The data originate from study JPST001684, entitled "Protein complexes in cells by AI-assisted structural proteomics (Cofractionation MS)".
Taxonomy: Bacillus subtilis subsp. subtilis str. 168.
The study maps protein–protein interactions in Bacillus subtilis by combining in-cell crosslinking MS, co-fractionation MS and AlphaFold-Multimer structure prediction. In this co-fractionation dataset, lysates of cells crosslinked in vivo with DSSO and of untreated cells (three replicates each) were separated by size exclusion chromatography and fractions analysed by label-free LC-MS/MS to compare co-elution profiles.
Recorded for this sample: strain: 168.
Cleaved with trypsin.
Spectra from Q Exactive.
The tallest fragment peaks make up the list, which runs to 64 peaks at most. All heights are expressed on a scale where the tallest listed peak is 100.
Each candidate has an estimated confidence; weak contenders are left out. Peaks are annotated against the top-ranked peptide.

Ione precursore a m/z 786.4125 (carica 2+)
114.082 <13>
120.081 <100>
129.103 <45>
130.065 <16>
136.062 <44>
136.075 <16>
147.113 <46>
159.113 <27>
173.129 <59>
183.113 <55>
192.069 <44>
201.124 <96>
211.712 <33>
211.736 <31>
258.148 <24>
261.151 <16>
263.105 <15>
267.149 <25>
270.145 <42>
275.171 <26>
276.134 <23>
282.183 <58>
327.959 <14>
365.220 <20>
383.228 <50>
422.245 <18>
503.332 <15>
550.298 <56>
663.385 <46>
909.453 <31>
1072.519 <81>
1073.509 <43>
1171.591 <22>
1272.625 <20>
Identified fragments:
147.113  y1
275.171  y2
422.245  y3
550.298  y5
663.385  y6
1072.519  y9
1171.591  y10
1272.625  y11
201.124  b2
909.453  b8
129.103  y1-H2O
258.148  y2-NH3
183.113  b2-H2O
282.183  b3-H2O
383.228  b4-H2O
173.129  a2
276.134  internal FQ
120.081  F immonium
136.075  Y immonium
First choice: LSVTVYDMIGAFQK (very high)
Elemental formula: C72H114N16O21S
Mass error: +2.5 ppm
Intensity explained: 69%
Cleavages seen: 9 of 13
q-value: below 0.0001
Species: Bacillus subtilis
Residues whose order the peaks leave open: L1-S2, Y6-M8, G10-A11